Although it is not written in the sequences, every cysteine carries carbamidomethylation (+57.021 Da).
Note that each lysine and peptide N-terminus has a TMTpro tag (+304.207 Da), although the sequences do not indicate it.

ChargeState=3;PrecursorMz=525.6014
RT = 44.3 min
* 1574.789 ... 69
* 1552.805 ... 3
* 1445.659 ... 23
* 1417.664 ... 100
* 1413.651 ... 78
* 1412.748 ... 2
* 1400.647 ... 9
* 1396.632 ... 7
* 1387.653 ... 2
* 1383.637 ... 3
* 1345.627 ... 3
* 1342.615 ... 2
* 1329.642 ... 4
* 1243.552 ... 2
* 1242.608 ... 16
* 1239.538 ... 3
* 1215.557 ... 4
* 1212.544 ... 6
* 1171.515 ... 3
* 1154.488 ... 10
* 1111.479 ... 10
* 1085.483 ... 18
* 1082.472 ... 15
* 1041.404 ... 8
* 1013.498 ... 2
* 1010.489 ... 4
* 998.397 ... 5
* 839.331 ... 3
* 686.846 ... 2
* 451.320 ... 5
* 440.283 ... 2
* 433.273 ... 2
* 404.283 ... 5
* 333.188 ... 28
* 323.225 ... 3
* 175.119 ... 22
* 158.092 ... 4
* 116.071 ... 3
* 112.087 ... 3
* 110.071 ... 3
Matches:
* VIGSGCNLDSAR plus a sodium ion in place of a proton (+21.982 Da), site not determined (prob. 0.40)
* none of these (prob. 0.60)
Marked peaks:
* 1574.789 ... 69 "precursor"
* 1552.805 ... 3 "n/a"
* 1445.659 ... 23 "n/a"
* 1417.664 ... 100 "n/a"
* 1413.651 ... 78 "n/a"
* 1412.748 ... 2 "n/a"
* 1400.647 ... 9 "n/a"
* 1396.632 ... 7 "n/a"
* 1387.653 ... 2 "n/a"
* 1383.637 ... 3 "n/a"
* 1345.627 ... 3 "n/a"
* 1342.615 ... 2 "n/a"
* 1329.642 ... 4 "b(10)"
* 1243.552 ... 2 "n/a"
* 1242.608 ... 16 "b(9)"
* 1239.538 ... 3 "n/a"
* 1215.557 ... 4 "n/a"
* 1212.544 ... 6 "n/a"
* 1171.515 ... 3 "y(11)"
* 1154.488 ... 10 "y(11)-17"
* 1111.479 ... 10 "n/a"
* 1085.483 ... 18 "n/a"
* 1082.472 ... 15 "n/a"
* 1041.404 ... 8 "y(10)-17"
* 1013.498 ... 2 "n/a"
* 1010.489 ... 4 "n/a"
* 998.397 ... 5 "n/a"
* 839.331 ... 3 "n/a"
* 686.846 ... 2 "n/a"
* 451.320 ... 5 "n/a"
* 440.283 ... 2 "n/a"
* 433.273 ... 2 "n/a"
* 404.283 ... 5 "b(1)"
* 333.188 ... 28 "y(3)"
* 323.225 ... 3 "n/a"
* 175.119 ... 22 "y(1)"
* 158.092 ... 4 "y(1)-17"
* 116.071 ... 3 "n/a"
* 112.087 ... 3 "Imm-R-17"
* 110.071 ... 3 "n/a"

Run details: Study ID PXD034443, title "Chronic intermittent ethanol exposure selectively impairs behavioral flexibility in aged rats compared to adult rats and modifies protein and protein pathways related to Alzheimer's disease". Sample species: Rattus norvegicus. Young adult (8 weeks) and aged (70 weeks) rats received ethanol or water by gavage every other day ten times, then were tested for spatial memory and behavioral flexibility. Hippocampal proteomes and phosphoproteomes were compared between ethanol- and water-treated rats within each age group using TMTpro multiplexing, with one plex per age group fractionated into many runs. Digestion protease: trypsin. Analysis was carried out on Q Exactive HF.